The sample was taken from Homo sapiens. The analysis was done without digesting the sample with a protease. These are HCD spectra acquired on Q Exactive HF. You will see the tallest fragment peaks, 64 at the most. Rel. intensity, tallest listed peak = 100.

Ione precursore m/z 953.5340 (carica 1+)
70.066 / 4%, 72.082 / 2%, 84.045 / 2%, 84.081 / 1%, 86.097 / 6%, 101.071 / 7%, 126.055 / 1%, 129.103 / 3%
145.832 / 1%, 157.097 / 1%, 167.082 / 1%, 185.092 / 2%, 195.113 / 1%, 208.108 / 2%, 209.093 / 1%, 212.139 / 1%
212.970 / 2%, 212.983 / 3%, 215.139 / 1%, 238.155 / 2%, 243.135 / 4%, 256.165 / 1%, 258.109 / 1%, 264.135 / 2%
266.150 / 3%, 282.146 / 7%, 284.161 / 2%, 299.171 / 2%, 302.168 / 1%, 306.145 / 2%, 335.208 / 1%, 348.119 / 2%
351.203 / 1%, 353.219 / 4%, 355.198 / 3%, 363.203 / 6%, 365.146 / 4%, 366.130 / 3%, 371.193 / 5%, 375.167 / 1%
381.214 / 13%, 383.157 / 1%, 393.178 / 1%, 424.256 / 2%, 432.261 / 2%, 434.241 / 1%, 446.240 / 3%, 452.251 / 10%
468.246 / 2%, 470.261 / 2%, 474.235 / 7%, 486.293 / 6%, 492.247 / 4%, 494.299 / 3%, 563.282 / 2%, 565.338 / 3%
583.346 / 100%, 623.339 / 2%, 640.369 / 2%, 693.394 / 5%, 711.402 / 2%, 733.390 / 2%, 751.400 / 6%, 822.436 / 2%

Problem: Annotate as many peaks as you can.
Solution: {"583.346": "y6", "381.214": "int PPSV", "452.251": "int PPSVA", "282.146": "int PPS", "101.071": "imm Q", "486.293": "y5", "751.400": "b7", "86.097": "imm L/I", "371.193": "b3", "693.394": "y7-H2O", "70.066": "imm P", "243.135": "b2", "565.338": "y6-H2O", "355.198": "int PSVA", "266.150": "int PSV-H2O", "84.045": "imm E-H2O", "284.161": "int PSV", "733.390": "b7-H2O", "72.082": "imm V", "264.135": "int PPS-H2O", "711.402": "y7", "468.246": "b4", "822.436": "b8", "185.092": "int PS", "215.139": "a2", "157.097": "int PS-CO", "258.109": "int EQ", "167.082": "int PS-H2O", "195.113": "int PP"}

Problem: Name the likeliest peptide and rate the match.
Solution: LEQPPSVAL (confident)

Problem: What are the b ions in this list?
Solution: b2, b3, b4, b7 and b8.

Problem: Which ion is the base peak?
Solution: m/z 583.346, ion y6, the last 6 residues (PPSVAL), charge 1+.